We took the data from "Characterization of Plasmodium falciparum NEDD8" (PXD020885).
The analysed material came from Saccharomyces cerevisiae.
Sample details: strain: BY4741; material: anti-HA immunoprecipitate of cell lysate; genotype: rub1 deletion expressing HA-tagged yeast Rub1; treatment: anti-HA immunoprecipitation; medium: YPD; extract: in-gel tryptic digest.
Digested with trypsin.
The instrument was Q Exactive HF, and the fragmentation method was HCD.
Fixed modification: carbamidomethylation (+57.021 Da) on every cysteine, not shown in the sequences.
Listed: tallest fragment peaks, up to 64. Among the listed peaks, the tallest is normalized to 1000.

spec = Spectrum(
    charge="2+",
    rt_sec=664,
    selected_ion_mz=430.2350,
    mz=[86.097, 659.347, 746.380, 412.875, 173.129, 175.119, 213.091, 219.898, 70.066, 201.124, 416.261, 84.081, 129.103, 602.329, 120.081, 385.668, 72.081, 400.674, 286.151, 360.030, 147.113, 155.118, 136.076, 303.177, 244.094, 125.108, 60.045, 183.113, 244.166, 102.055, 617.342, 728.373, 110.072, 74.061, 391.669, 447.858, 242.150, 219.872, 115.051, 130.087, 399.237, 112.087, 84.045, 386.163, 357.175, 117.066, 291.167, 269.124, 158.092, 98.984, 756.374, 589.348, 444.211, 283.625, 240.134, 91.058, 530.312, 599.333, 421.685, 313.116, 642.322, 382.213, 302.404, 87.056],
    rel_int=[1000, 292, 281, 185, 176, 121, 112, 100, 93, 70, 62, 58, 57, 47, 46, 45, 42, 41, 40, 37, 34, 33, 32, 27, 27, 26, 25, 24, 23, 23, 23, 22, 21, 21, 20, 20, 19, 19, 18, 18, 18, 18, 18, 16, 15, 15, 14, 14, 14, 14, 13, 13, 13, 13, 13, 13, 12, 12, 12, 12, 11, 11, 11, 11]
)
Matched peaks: y1+ 175.119 | y2+ 303.177 | y3+ 416.261 | y5+ 602.329 | y6+ 659.347 | y7+ 746.380 | b2+ 201.124 | b5+ 444.211 | y1-NH3+ 158.092 | y2-NH3+ 286.151 | y3-NH3+ 399.237 | y6-NH3+ 642.322 | y7-H2O+ 728.373 | b2-H2O+ 183.113 | b3-H2O+ 240.134 | a2+ 173.129 | internal-GG-CO 87.056 | internal-GG 115.051 | internal-LQ 242.150 | internal-GGE 244.094 | internal-GGEL 357.175 | immonium S 60.045 | immonium E-H2O 84.045 | immonium L/I 86.097 | immonium E 102.055 | immonium R-NH3 112.087
Best match: LSGGELQR (99%)
Error: -0.6 ppm
Cleavages seen: 6 of 7
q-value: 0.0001
Taxon: Saccharomyces cerevisiae
Residues the ladder does not order: G4-E5